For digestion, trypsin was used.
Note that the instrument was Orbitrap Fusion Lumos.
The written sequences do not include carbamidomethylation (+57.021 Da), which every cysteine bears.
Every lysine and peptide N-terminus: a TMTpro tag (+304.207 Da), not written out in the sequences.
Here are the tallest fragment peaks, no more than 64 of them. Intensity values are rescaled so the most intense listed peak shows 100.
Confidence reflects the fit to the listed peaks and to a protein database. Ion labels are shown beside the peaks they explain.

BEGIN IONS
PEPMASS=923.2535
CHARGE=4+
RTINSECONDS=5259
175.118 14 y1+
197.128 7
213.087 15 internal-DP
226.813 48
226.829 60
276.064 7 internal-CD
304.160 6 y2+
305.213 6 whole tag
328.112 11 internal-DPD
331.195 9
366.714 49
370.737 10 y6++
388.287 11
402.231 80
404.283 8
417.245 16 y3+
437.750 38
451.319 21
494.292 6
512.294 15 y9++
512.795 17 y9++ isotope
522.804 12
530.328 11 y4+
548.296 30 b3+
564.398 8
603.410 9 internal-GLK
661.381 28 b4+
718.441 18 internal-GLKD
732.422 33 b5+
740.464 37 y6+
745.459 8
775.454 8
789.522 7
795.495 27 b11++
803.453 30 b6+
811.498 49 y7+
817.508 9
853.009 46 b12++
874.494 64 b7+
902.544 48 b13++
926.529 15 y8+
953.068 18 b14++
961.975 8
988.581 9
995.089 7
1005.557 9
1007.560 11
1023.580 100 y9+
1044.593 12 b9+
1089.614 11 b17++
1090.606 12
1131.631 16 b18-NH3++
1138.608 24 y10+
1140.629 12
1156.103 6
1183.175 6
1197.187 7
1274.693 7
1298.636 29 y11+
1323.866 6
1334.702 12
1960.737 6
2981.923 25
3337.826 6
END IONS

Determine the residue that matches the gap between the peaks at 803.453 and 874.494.
The residue matching the gap of 71.041 is alanine (A), residue mass 71.037.

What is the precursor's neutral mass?
Applying (m/z − 1.00728) × 4 yields 3688.985 Da.

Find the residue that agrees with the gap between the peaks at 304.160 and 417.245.
Measured gap 113.085 versus residue mass 113.084: a match to leucine or isoleucine (L/I).

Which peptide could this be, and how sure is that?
{"AGDIAAAIGLKDVTTGDTLCDPDAPIILER": 0.99}

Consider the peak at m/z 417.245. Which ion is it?
The ion y3+ accounts for m/z 417.245: the last 3 residues (LER), charge 1+.

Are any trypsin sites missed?
1 altogether: after K11.

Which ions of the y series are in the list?
y1, y2, y3, y4, y6, y7, y8, y9, y10 and y11.

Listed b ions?
b3, b4, b5, b6, b7, b9, b11, b12, b13, b14 and b17.